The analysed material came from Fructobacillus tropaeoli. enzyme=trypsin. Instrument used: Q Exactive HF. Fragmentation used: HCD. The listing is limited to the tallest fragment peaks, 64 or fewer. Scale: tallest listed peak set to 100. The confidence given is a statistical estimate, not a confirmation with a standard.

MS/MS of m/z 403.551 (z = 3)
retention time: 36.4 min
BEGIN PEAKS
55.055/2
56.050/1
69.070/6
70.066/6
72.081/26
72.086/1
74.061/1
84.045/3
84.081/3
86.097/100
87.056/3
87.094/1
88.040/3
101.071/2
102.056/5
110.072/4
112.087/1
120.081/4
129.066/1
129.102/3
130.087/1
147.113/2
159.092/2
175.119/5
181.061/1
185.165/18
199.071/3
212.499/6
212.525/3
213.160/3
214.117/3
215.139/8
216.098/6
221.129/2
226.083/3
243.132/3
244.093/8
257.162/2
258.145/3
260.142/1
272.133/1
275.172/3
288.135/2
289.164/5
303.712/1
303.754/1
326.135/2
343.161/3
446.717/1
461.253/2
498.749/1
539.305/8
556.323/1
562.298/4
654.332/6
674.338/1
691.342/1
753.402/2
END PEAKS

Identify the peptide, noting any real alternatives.
IVNEVDHINR
Confidence: very high

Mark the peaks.
72.081	immonium V
84.045	immonium E-H2O
86.097	immonium L/I
87.056	immonium N
88.040	immonium D
102.056	immonium E
110.072	immonium H
112.087	immonium R-NH3
175.119	y1
185.165	a2
213.160	b2
214.117	VN internal
216.098	NE-CO internal
226.083	NE-H2O internal
244.093	NE internal
272.133	y2-NH3
289.164	y2
343.161	VNE internal
498.749	y8^2
539.305	y4
654.332	y5
753.402	y6

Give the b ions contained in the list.
b2.